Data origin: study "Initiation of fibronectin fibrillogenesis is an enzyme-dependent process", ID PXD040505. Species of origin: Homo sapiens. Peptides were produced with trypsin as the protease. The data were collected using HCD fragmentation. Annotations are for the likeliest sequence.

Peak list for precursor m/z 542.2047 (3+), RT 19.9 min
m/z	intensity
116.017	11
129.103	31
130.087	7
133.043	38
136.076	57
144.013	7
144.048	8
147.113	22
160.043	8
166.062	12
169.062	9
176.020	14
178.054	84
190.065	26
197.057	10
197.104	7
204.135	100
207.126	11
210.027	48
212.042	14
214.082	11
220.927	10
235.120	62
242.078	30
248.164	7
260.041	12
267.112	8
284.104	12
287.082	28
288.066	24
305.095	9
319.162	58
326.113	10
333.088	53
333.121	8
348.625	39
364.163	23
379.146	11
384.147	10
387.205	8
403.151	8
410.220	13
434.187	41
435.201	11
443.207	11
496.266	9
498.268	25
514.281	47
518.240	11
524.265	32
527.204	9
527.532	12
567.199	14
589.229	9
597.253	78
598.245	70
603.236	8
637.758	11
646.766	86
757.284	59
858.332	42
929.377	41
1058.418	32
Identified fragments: 129.103 y1-H2O, 130.087 y1-NH3, 133.043 imm. C(cam), 136.076 imm. Y, 147.113 y1, 190.065 a1, 204.135 y2, 207.126 internal PH-CO, 235.120 internal PH, 267.112 internal HE, 284.104 b4 2+, 305.095 a2, 319.162 y3, 333.088 b2, 333.121 internal ATC[Carbamidomethyl], 348.625 b5 2+, 364.163 internal PHE, 379.146 y6 2+, 384.147 b6 2+, 434.187 y4, 435.201 internal PHEA, 567.199 b4, 589.229 y10-H2O 2+, 597.253 y5, 598.245 y10 2+, 637.758 y11-H2O 2+, 646.766 y11 2+, 757.284 y6, 858.332 y7, 929.377 y8, 1058.418 y9
Possible identities:
  [Carbamidomethyl]-C[Carbamidomethyl]DPHEATC[Carbamidomethyl]YDDGK (confidence 50%)
  C[Carbamidomethyl]D[Carbamidomethyl]PHEATC[Carbamidomethyl]YDDGK (confidence 20%)
The doubt is over which residue is modified.
Neutral mass: 1623.592 Da